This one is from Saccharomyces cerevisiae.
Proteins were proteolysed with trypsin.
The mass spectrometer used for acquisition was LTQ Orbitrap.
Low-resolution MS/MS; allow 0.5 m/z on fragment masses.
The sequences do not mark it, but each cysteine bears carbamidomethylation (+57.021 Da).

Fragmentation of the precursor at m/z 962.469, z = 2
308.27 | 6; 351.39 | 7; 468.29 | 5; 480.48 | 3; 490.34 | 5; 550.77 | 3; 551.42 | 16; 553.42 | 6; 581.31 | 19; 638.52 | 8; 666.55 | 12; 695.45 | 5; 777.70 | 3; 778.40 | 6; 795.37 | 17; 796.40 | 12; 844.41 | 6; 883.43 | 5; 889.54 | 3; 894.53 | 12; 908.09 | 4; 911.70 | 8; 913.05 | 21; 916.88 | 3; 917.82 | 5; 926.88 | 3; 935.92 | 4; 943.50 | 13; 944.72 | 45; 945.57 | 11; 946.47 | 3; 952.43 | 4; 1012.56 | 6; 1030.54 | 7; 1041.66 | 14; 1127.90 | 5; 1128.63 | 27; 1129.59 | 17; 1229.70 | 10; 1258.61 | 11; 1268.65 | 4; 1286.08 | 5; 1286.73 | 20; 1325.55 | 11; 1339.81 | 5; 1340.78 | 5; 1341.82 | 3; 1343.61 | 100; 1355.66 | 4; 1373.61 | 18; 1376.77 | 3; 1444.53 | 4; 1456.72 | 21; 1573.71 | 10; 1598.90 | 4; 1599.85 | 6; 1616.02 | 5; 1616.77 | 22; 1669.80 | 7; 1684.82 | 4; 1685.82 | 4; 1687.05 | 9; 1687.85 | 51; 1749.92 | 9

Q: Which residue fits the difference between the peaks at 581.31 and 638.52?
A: Between the peaks lies a gap of 57.21, matching glycine (G), for which the residue mass is 57.02.

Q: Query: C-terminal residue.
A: It is arginine (R).

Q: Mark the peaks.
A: 351.39 -> y3 +GLR(+6.02), 480.48 -> y4 +E, 551.42 -> y5 +A, 666.55 -> y6 +D, 795.37 -> y7 +E, 894.53 -> y8 +V, 1041.66 -> y9 +F, 1128.63 -> y10 +S, 1229.70 -> y11 +T, 1286.73 -> y12 +G, 1343.61 -> y13 +G, 1456.72 -> y14 +I, 1616.77 -> y15 +C, 1687.85 -> y16 +A, 844.41 -> y16++, 913.05 -> y17++ +H, 308.27 -> b3 +VHA, 468.29 -> b4 +C, 581.31 -> b5 +I, 638.52 -> b6 +G, 695.45 -> b7 +G, 796.40 -> b8 +T, 883.43 -> b9 +S, 1030.54 -> b10 +F, 1129.59 -> b11 +V, 1258.61 -> b12 +E, 1373.61 -> b13 +D, 1573.71 -> b15 +AE, 1268.65 -> y12-H2O, 1598.90 -> y15-H2O, 1599.85 -> y15-NH3, 1669.80 -> y16-H2O, 1012.56 -> b10-H2O, 1355.66 -> b13-H2O, 553.42 -> a5

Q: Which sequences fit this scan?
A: VHACIGGTSFVEDAEGLR(+6.02)
Match probability: 0.99
Runners-up: n/a